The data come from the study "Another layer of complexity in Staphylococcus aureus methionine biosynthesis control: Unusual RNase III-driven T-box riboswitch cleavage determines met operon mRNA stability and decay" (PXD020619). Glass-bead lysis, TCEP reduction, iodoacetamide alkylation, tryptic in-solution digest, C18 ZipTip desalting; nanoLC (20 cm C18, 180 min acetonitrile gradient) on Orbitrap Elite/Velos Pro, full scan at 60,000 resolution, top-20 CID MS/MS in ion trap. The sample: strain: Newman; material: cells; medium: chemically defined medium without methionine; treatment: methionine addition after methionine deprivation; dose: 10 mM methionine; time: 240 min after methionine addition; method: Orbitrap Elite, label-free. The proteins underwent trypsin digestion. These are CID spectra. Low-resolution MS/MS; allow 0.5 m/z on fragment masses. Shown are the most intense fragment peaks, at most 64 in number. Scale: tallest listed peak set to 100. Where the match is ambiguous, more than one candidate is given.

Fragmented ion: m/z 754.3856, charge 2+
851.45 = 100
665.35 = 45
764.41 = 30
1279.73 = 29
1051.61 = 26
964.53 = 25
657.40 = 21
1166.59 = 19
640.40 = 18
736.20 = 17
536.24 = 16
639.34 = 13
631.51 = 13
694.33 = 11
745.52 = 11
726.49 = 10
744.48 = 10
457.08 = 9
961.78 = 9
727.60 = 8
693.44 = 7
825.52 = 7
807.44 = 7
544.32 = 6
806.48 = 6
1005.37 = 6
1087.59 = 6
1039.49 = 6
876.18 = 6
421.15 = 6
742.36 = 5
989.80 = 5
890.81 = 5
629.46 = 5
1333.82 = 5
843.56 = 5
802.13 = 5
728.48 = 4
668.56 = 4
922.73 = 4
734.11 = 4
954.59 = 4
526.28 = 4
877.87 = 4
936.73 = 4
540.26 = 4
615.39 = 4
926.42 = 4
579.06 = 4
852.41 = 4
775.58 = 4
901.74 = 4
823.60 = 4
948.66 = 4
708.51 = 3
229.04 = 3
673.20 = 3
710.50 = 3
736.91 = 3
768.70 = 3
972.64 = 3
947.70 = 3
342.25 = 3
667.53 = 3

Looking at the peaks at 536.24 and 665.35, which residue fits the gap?
Spacing 129.11 -> glutamate (E), residue mass 129.04.

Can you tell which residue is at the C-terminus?
Arginine, i.e. R.

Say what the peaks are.
y3 (421.15), y4 (536.24), y5 (665.35), y6 (764.41), y7 (851.45), y8 (964.53), y9 (1051.61), y10 (1166.59), y11 (1279.73), y11^2 (640.40), b2 (229.04), b3 (342.25), b4 (457.08), b5 (544.32), b6 (657.40), b7 (744.48), b8 (843.56), b9 (972.64), b10 (1087.59), b12 (1333.82), y11-H2O^2 (631.51), b6-H2O (639.34), b7-H2O (726.49), b8-H2O (825.52), b9-H2O (954.59), a6 (629.46), prec-H2O^2 (745.52), y7 isotope (852.41)

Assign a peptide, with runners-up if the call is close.
VELDSLSVEDFVR
ID confidence: 0.99